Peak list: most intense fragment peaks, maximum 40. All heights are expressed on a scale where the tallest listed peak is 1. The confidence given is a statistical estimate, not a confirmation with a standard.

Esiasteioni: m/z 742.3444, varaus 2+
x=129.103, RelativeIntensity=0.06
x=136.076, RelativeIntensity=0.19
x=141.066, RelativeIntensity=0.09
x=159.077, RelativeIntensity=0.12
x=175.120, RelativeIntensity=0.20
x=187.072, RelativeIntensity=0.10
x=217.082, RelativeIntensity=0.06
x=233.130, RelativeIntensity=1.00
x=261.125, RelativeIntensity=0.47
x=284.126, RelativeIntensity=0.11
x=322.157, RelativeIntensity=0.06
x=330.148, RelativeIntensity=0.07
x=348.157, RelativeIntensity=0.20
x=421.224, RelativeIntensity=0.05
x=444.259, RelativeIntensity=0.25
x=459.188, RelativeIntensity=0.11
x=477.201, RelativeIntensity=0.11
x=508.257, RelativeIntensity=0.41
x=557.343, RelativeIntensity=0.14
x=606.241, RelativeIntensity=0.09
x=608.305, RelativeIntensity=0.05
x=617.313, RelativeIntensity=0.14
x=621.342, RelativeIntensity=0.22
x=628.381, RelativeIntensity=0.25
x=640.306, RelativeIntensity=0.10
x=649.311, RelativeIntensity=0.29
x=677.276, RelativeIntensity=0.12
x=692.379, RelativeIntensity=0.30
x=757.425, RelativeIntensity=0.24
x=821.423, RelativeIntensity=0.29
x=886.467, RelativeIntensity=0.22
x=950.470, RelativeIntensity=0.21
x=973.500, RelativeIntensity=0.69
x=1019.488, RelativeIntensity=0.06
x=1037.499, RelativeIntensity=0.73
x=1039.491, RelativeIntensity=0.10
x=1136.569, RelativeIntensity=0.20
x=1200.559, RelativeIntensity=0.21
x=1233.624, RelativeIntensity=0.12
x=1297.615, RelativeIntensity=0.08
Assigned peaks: 233.130 is internal PY-CO; 1037.499 is y9; 973.500 is y9-CH4SO; 261.125 is internal PY; 508.257 is y4; 692.379 is y6; 821.423 is y7; 649.311 is y11²⁺; 444.259 is y4-CH4SO; 628.381 is y6-CH4SO; 757.425 is y7-CH4SO; 886.467 is y8-CH4SO; 621.342 is y5; 1200.559 is y10; 950.470 is y8; 1136.569 is y10-CH4SO; 175.120 is y1; 348.157 is internal PYS; 136.076 is Y immonium; 617.313 is y11-CH4SO²⁺; 557.343 is y5-CH4SO; 1233.624 is y11-CH4SO; 159.077 is a2; 677.276 is internal PYSEEA; 477.201 is internal EPYS; 284.126 is b3; 640.306 is y11-H2O²⁺; 187.072 is b2; 606.241 is internal PYSEE; 1297.615 is y11; 330.148 is internal PYS-H2O; 217.082 is internal SE; 322.157 is y2; 1019.488 is y9-H2O; 421.224 is y3
Interpretation: GEPYSEEAISVM(+15.99)R
Estimated confidence: 99%
Not ruled out: none
Elemental formula: C62H98N16O24S
Theoretical neutral mass: 1482.6661 Da
Measured neutral mass: 1482.674 Da

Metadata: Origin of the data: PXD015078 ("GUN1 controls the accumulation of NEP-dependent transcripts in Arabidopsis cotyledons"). The sample under study is from Arabidopsis thaliana. Sample details: strain: Col-0; genotype: wild type; material: seedlings (cotyledons); treatment: lincomycin; time: 6 days after sowing; extract: soluble protein fraction. The protease here was trypsin. Tandem mass spectra were obtained on Q Exactive.